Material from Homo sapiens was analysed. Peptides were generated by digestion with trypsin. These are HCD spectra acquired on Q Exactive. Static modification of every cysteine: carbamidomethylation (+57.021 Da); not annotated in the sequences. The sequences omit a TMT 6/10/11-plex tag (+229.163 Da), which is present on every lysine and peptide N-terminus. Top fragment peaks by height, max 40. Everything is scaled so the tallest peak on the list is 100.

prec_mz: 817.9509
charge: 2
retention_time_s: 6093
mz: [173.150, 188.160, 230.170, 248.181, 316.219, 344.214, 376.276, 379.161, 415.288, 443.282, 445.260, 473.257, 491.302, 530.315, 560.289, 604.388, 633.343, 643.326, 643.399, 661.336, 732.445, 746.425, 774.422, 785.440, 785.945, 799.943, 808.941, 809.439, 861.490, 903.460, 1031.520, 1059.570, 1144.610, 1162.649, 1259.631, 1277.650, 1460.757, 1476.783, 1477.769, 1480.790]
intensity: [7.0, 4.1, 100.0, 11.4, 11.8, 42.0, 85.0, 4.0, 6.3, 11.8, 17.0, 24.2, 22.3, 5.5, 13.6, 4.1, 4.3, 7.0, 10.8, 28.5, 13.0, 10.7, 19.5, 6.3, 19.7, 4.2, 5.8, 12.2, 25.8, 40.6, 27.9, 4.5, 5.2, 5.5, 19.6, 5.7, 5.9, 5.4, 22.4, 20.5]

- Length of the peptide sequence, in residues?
  Peptide length = 10 residues.

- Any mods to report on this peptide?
  No modifications to list.

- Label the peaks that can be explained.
  376.276 y1+, 491.302 y2+, 604.388 y3+, 732.445 y4+, 861.490 y5+, 1162.649 y8+, 344.214 b1+, 473.257 b2+, 560.289 b3+, 661.336 b4+, 774.422 b5+, 903.460 b6+, 1031.520 b7+, 1144.610 b8+, 1259.631 b9+, 643.326 b4-H2O+, 316.219 a1+, 445.260 a2+, 633.343 a4+, 746.425 a5+, 809.439 prec-NH3++, 230.170 whole tag

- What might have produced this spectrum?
  NESTIEQIDK - high

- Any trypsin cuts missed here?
  Count: 0.

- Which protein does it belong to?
  Tyrosine-protein phosphatase non-receptor type 12 (PTPN12, Q05209), residues 419 to 428.